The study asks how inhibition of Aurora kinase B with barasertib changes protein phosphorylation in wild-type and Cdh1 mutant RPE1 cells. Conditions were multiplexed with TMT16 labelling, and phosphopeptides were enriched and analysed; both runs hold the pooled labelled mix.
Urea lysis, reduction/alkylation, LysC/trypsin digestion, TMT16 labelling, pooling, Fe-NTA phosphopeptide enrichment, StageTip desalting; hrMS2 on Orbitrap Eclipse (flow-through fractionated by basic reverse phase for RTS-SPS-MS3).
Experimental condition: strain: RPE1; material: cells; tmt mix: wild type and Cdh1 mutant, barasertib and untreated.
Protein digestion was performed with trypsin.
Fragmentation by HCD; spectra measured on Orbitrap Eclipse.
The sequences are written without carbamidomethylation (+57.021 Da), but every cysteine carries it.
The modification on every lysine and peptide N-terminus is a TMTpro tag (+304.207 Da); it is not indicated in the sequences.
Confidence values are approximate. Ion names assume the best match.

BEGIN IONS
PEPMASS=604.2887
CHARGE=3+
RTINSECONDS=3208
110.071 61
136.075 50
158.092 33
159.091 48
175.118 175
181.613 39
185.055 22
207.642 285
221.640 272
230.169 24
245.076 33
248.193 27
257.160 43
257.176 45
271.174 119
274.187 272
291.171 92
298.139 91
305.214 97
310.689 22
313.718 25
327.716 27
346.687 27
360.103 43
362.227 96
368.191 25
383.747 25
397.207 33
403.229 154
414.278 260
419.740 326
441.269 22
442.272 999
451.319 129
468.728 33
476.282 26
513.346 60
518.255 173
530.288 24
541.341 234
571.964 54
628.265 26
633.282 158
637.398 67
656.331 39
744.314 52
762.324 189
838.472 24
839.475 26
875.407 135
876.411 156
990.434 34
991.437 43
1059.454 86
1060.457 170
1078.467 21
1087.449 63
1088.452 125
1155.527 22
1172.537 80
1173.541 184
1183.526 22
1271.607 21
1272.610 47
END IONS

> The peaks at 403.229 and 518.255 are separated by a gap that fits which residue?
The step is 115.026; aspartate (D) has residue mass 115.027 and matches it.

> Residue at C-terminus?
R = arginine.

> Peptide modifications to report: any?
Yes, it has phosphorylation on S4.

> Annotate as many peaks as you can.
y1 175.12, y2 274.19, y3 403.23, y4 518.26, y5 633.28, y6 762.32, y7 875.41, y8 990.43, b1 442.27, b1²⁺ 221.64, b2 541.34, b2²⁺ 271.17, b3²⁺ 327.72, b5²⁺ 468.73, y1-NH3 158.09, y2-NH3 257.16, y6-H2O 744.31, y9-H3PO4 1059.45, y10-H3PO4 1172.54, y11-H3PO4 1271.61, b4-H3PO4²⁺ 362.23, b5-H3PO4 838.47, b5-H3PO4²⁺ 419.74, b6-H3PO4²⁺ 476.28, a1 414.28, a2 513.35, int ED 245.08, int EDD 360.10, Imm-H 110.07, tag ion 305.21, b5-H3PO4 iso1 839.48

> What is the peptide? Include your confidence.
HVLS[Phospho]DLEDDEVR
Certainty: confident